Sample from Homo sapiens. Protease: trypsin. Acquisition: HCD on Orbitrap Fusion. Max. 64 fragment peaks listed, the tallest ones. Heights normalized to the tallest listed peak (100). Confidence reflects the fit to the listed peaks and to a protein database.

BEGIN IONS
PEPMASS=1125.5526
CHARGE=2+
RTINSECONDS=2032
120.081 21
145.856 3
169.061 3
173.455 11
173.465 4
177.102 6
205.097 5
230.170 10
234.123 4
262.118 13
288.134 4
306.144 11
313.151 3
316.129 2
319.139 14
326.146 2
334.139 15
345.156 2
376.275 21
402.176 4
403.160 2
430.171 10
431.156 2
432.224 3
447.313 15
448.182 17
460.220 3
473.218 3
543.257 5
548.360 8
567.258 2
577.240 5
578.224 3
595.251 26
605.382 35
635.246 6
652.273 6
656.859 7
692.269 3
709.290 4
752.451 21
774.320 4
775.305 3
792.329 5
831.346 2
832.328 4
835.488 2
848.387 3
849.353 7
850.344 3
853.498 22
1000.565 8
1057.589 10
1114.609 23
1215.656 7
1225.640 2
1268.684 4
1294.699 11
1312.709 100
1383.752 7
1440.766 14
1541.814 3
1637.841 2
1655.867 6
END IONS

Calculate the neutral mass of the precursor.
By the relation M = (m/z − 1.00728) × 2, M is 2249.091 Da.

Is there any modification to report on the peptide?
Yes, acetylation on the N-terminus and a TMT 6/10/11-plex tag on K21.

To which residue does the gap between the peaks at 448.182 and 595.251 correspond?
Gap: 147.069 | Match: phenylalanine (F) | Residue mass: 147.068

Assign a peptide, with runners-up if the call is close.
[+42.0106]-SGFNFGGTGAPTGGFTFGTAK[+229.1629] (0.99)

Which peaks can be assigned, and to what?
120.081 imm F | 169.061 b2-H2O | 177.102 int(GF-CO) | 205.097 int(GF) | 230.170 whole tag | 234.123 int(FN-CO) | 262.118 int(FN) | 306.144 a3 | 313.151 int(PTGG) | 316.129 b3-H2O | 319.139 int(GFN) | 334.139 b3 | 376.275 y1 | 430.171 b4-H2O | 431.156 b4-NH3 | 447.313 y2 | 448.182 b4 | 460.220 int(PTGGF) | 548.360 y3 | 567.258 a5 | 577.240 b5-H2O | 578.224 b5-NH3 | 595.251 b5 | 605.382 y4 | 635.246 b6-NH3 | 652.273 b6 | 656.859 y11++ | 692.269 b7-NH3 | 709.290 b7 | 752.451 y5 | 792.329 b8-H2O | 835.488 y6-H2O | 849.353 b9-H2O | 850.344 b9-NH3 | 853.498 y6 | 1000.565 y7 | 1057.589 y8 | 1114.609 y9 | 1215.656 y10 | 1294.699 y11-H2O | 1312.709 y11 | 1383.752 y12 | 1440.766 y13 | 1541.814 y14 | 1637.841 y16-H2O | 1655.867 y16

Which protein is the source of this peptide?
Nuclear pore glycoprotein p62 (NUP62, P37198), residues 2 to 22.